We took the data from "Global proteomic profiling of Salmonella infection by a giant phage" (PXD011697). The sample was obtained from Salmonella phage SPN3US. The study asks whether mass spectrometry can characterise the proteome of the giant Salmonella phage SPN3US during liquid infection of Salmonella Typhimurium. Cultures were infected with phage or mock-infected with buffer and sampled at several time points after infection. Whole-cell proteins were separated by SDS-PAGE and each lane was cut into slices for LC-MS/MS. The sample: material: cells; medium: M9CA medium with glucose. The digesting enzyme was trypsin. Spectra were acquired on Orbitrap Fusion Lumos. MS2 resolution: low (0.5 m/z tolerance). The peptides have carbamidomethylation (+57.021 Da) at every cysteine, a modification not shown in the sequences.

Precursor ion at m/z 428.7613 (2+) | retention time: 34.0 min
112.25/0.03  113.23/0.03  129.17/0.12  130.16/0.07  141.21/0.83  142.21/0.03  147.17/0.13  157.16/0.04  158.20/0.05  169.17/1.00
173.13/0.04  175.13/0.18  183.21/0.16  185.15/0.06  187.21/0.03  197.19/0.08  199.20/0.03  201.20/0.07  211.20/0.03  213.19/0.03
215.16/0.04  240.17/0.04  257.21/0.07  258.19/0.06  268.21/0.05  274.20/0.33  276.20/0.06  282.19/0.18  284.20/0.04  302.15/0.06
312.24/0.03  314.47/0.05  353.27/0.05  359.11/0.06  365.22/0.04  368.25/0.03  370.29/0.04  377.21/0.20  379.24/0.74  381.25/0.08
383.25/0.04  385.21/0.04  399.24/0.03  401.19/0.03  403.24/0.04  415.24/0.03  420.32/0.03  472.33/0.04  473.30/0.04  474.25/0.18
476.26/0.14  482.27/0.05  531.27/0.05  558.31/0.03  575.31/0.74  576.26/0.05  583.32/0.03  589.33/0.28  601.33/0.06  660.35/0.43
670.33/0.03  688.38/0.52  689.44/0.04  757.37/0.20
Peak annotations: 147.17 -> y1 | 276.20 -> y2 | 377.21 -> y3 | 476.26 -> y4 | 589.33 -> y5 | 660.35 -> y6 | 757.37 -> y7 | 379.24 -> y7++ | 197.19 -> b2 | 268.21 -> b3 | 381.25 -> b4 | 129.17 -> y1-H2O | 169.17 -> a2 | 240.17 -> a3 | 353.27 -> a4
Top candidate: VPALVTEK (99%)
Mods: none
Formula: C39H69N9O12
Precursor error: +1.7 ppm
Matched intensity: 42%
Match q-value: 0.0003
Measured neutral mass: 855.508 Da
Order not fixed by the main ion series: none